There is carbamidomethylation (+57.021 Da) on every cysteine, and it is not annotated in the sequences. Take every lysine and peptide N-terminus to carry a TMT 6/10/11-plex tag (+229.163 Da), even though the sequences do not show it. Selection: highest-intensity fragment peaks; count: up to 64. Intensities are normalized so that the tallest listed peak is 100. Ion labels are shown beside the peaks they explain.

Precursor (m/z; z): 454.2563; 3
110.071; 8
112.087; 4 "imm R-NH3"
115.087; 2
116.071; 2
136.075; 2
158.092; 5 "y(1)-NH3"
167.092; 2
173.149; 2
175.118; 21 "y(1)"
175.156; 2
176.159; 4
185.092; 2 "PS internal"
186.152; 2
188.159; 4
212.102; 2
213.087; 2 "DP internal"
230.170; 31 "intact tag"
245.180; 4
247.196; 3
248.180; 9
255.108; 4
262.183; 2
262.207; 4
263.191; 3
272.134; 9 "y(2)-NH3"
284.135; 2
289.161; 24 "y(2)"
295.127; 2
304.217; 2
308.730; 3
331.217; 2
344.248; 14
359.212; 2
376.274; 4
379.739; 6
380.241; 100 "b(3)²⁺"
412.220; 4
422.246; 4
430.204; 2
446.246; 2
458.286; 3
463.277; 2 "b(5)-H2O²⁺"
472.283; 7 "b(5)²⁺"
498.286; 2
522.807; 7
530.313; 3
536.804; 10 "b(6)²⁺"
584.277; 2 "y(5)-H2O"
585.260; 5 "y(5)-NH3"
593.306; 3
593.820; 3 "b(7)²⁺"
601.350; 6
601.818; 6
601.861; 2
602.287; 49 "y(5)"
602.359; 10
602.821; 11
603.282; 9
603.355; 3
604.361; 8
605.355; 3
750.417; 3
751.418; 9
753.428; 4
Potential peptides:
1) GKDPSENR (high, 95%)
PTMs: only the fixed ones
Formula: C51[13C]8H99N15[15N]2O19
Precursor mass error: -3.0 ppm
Matched intensity: 58%
Bonds covered: 4 of 7
Source protein: Band 4.1-like protein 2 (Epb41l2, O70318)
Residues: 64-71
Protein's organism: Mus musculus
Neutral mass: 1359.747 Da

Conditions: This sample is of Mus musculus origin. Sample details: material: CD4+ T cell blasts; extract: streptavidin affinity purification; mixed: p110δ-AviTag vs control pull-down, unstimulated vs TCR-stimulated. Proteolysis: trypsin. How were the spectra acquired? On Q Exactive Plus, using HCD.